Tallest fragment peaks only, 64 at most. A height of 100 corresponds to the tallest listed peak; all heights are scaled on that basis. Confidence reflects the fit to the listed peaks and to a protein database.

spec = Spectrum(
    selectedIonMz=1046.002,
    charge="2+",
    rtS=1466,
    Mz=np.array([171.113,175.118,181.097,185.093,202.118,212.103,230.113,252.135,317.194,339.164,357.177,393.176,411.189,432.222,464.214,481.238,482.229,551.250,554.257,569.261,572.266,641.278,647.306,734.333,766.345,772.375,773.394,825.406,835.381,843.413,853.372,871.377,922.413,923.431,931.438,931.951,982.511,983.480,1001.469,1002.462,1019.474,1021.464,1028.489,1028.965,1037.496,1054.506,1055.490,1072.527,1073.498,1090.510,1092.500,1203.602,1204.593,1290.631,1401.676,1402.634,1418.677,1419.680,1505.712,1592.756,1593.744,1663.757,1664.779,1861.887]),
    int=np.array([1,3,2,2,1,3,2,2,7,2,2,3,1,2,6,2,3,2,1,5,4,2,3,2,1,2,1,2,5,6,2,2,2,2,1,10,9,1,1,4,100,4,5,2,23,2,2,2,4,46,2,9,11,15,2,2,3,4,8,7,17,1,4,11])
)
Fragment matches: 175.118 is y(1), 185.093 is int PS, 202.118 is a(2), 212.103 is b(2)-H2O, 230.113 is b(2), 317.194 is y(3), 357.177 is int PTAS, 411.189 is b(4)-NH3, 432.222 is y(4), 481.238 is b(5)-H2O, 482.229 is b(5)-NH3, 569.261 is b(6)-NH3, 572.266 is int PTASSQ, 647.306 is y(6), 734.333 is y(7), 835.381 is y(8), 871.377 is b(9)-NH3, 922.413 is y(9), 931.438 is y(19)++, 983.480 is b(10)-H2O, 1001.469 is y(10)-H2O, 1002.462 is y(10)-NH3, 1019.474 is y(10), 1037.496 is parent-NH3++, 1054.506 is b(11)-H2O, 1055.490 is b(11)-NH3, 1072.527 is b(11), 1073.498 is y(11)-NH3, 1090.510 is y(11), 1203.602 is y(12), 1290.631 is y(13), 1401.676 is y(14)-NH3, 1418.677 is y(14), 1419.680 is y(14) M+1, 1505.712 is y(15), 1592.756 is y(16), 1663.757 is y(17), 1861.887 is y(19)
Match: QTPTASSQSLAPSTSSQDAAR - confident, 99%
Elemental formula: C83H139N27O36; Calculated monoisotopic mass: 2089.9876 Da; Backbone bonds with an ion: 16 of 20; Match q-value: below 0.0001; Protein match: UBA domain-containing protein 3 (SMACR_03221, A0A8S9A4S8); Residues: 263-283; Taxon: Sordaria macrospora; Order not shown by the fragments: Q1-T2, P3-T4, S16-Q17

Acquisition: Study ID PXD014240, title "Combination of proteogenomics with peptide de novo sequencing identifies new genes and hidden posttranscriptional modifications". Sampled organism(s): Sordaria macrospora. The sample: strain: R19027 (wild type); genotype: wild type; genome: PRJNA391581; material: mycelium; time: 7 days; medium: BMM liquid medium; method: trypsin digestion, pH 8. Enzymatic digestion was performed using trypsin.